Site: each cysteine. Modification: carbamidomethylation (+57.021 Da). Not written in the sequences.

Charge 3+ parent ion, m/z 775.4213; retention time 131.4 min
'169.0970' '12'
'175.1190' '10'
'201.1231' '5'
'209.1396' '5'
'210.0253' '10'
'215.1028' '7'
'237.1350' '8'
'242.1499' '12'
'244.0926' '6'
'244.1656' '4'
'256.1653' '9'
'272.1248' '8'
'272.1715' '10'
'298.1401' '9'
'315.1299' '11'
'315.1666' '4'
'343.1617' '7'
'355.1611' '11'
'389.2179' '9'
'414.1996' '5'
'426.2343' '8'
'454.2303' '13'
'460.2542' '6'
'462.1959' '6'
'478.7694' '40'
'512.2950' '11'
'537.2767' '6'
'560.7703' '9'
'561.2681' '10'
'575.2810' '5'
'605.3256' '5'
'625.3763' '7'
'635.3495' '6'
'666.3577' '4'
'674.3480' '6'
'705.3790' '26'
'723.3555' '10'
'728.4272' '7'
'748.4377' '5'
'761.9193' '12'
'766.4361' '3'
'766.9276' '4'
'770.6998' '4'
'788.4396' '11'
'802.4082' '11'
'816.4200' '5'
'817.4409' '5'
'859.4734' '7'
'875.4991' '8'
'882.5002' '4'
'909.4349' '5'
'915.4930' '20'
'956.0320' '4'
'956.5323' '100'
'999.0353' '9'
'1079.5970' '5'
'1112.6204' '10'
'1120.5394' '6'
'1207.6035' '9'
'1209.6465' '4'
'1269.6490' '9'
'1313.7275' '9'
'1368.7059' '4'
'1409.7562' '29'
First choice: VDGAAFLQIPAEGVPAYISLHR
Confidence: very high
Modified residues: none; Molecular formula: C107H166N28O30; Calculated monoisotopic mass: 2323.2325 Da; Mass error: +4.1 ppm; Intensity explained: 71%; Measured neutral mass: 2323.242 Da
Peaks accounted for: 956.53 = y8, 478.77 = y8++, 1409.76 = y13, 705.38 = y13++, 915.49 = b9, 454.23 = PAEGV internal, 761.92 = y14++, 242.15 = LQ internal, 169.10 = PA internal, 315.13 = DGAA internal, 788.44 = y6, 355.16 = PAEG internal, 802.41 = b8, 512.30 = y4, 175.12 = y1, 1112.62 = y10, 561.27 = b6, 1269.65 = b13, 298.14 = PAE internal, 389.22 = FLQ internal, 272.12 = b3, 625.38 = y5, 343.16 = b4, 859.47 = y7, 215.10 = b2, 244.09 = DGA internal, 674.35 = b7, 460.25 = AFLQ internal, 817.44 = y15-NH3++, 414.20 = b5, 201.12 = IS internal, 882.50 = y16++, 315.17 = a4, 956.03 = y17++, 1368.71 = b14

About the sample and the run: Biological source: Homo sapiens. Sample details: material: glioblastoma cell line cells. The data were collected using HCD fragmentation.